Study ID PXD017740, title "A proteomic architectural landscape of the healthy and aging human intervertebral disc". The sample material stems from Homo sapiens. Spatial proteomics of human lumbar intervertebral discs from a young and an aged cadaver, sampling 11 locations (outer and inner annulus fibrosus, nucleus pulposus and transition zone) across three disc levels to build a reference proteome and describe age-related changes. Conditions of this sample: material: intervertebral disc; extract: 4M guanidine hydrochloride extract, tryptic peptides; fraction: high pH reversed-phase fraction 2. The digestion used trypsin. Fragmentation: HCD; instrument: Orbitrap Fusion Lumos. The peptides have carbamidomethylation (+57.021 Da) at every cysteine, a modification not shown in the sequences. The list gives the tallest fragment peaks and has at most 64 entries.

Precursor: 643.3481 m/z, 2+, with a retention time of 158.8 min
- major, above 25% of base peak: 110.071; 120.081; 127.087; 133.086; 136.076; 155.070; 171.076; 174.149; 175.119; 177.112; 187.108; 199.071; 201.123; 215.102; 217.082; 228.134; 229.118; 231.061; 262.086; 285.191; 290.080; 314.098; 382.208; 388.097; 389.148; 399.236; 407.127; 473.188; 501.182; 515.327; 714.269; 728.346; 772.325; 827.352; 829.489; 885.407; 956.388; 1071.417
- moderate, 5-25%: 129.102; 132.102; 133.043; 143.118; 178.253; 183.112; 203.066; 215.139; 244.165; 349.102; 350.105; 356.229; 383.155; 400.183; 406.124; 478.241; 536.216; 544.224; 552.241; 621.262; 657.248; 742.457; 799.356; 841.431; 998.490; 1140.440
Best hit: DLADELALVDVI
ID confidence: 0.70
Ions assigned:
  132.102 y1
  201.123 a2
  229.118 b2
  544.224 b5
  728.346 b7
  841.431 b8